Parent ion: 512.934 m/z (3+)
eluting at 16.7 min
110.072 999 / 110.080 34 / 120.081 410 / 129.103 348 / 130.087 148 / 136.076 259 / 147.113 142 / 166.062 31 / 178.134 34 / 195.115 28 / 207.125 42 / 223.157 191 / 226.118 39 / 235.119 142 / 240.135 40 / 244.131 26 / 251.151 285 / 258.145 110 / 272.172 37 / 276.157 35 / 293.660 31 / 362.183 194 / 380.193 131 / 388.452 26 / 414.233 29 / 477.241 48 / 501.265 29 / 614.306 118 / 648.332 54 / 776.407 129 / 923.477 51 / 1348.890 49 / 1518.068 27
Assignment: HLEPHFSADKVEK (0.99)
Modified residues: none | Share of listed intensity explained: 83% | Bonds covered: 7 of 12 | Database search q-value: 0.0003 | Source protein: 2-methylcitrate dehydratase (SMACR_01359, A0A8S8ZW27) | Species: Sordaria macrospora | Residues the ladder does not order: H1-L2, S7-V11
Matched peaks: 110.072 [Imm-H] | 120.081 [Imm-F] | 129.103 [y1-H2O] | 130.087 [y1-NH3] | 147.113 [y1] | 207.125 [int. PH-CO] | 223.157 [a2] | 235.119 [int. PH] | 244.131 [int. DK] | 251.151 [b2] | 258.145 [y2-H2O] | 276.157 [y2] | 362.183 [b3-H2O] | 380.193 [b3] | 414.233 [int. ADKV] | 477.241 [b4] | 614.306 [b5] | 776.407 [y7] | 923.477 [y8]

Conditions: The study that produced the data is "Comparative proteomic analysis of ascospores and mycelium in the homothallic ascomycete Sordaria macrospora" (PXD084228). Taxon: Sordaria macrospora. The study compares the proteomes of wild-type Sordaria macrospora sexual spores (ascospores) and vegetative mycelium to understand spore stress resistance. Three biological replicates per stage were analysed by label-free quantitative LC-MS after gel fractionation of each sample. Recorded for this sample: genotype: wild type; medium: SWG medium. Digestion enzyme: trypsin. Fragment spectra were generated by HCD and measured on Q Exactive HF.